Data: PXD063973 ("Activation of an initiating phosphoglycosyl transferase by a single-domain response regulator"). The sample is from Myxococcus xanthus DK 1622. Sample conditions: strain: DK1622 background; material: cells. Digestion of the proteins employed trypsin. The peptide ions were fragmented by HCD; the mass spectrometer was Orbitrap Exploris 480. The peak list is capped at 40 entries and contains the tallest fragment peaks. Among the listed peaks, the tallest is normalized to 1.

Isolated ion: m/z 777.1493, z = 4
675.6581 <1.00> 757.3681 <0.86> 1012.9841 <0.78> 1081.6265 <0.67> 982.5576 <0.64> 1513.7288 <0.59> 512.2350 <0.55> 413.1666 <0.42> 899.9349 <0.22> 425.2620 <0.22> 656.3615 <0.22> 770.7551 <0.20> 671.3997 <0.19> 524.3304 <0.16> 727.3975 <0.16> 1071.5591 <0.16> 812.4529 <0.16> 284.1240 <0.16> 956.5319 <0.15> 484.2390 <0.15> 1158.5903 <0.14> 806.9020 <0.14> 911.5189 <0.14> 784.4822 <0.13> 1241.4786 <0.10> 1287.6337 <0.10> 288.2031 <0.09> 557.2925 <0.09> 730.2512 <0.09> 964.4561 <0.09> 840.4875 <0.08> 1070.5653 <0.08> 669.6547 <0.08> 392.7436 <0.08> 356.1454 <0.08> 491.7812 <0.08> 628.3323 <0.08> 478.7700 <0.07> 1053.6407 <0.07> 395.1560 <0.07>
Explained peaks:
internal PEG	284.1240
y2+	288.2031
internal PEE	356.1454
y6++	392.7436
internal PEGE	413.1666
y3+	425.2620
y8++	478.7700
b10++	491.7812
internal PEGEV	512.2350
y4+	524.3304
y5+	671.3997
y18+++	675.6581
y13++	757.3681
y6+	784.4822
y14++	806.9020
b8+	812.4529
y16++	899.9349
y8+	956.5319
y17++	964.4561
b10+	982.5576
y18++	1012.9841
y9+	1071.5591
b11+	1081.6265
y10+	1158.5903
y11+	1287.6337
y13+	1513.7288
Best hit: VAALAKEELGVPEGEVPEESDGDLFVHLR
Probability correct: 0.99
Modified residues: none
Error: +0.5 ppm
Explained intensity: 83%
Backbone bonds with an ion: 16 of 28
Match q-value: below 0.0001
Measured neutral mass: 3104.568 Da
Order taken from the database: V1-E8, L9-G10, G14-E15, P17-E18, G22-D23, L28-R29